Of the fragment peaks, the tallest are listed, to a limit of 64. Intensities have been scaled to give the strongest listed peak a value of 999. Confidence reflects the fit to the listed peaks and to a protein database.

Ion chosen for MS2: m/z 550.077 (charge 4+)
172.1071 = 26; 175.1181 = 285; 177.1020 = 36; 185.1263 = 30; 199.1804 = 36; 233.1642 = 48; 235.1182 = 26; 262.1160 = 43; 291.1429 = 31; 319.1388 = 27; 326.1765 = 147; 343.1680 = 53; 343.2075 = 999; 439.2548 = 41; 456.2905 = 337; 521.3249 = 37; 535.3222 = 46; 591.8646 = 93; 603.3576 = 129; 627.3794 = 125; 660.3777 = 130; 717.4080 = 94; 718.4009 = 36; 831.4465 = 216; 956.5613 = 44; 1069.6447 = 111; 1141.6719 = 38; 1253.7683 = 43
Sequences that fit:
  IKNFKPDLIIAIGGGGFIPAR, probability 99%
Molecular formula: C104H169N27O25
Explained intensity: 90%
Bond coverage: 11 of 20
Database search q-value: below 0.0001
Source protein: Hypoxanthine-guanine phosphoribosyltransferase (HPT1, Q04178)
Location: 25-45
Neutral mass: 2196.279 Da
Assigned peaks:
172.1071 = 26 <y3 2+>; 175.1181 = 285 <y1>; 177.1020 = 36 <?>; 185.1263 = 30 <internal-IA>; 199.1804 = 36 <?>; 233.1642 = 48 <?>; 235.1182 = 26 <?>; 262.1160 = 43 <internal-NF>; 291.1429 = 31 <?>; 319.1388 = 27 <internal-GGGF>; 326.1765 = 147 <y3-NH3>; 343.1680 = 53 <?>; 343.2075 = 999 <y3>; 439.2548 = 41 <internal-PDLI>; 456.2905 = 337 <y4>; 521.3249 = 37 <?>; 535.3222 = 46 <b9 2+>; 591.8646 = 93 <b10 2+>; 603.3576 = 129 <y5>; 627.3794 = 125 <b11 2+>; 660.3777 = 130 <y6>; 717.4080 = 94 <y7>; 718.4009 = 36 <?>; 831.4465 = 216 <y9>; 956.5613 = 44 <b8>; 1069.6447 = 111 <b9>; 1141.6719 = 38 <?>; 1253.7683 = 43 <b11>

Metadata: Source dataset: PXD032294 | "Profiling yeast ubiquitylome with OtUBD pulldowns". Material from Saccharomyces cerevisiae was analysed. The sample: material: whole cell lysate, affinity pulldown eluate; medium: YPD; time: mid-exponential phase. Digestion enzyme: trypsin. The spectra were recorded on Q Exactive.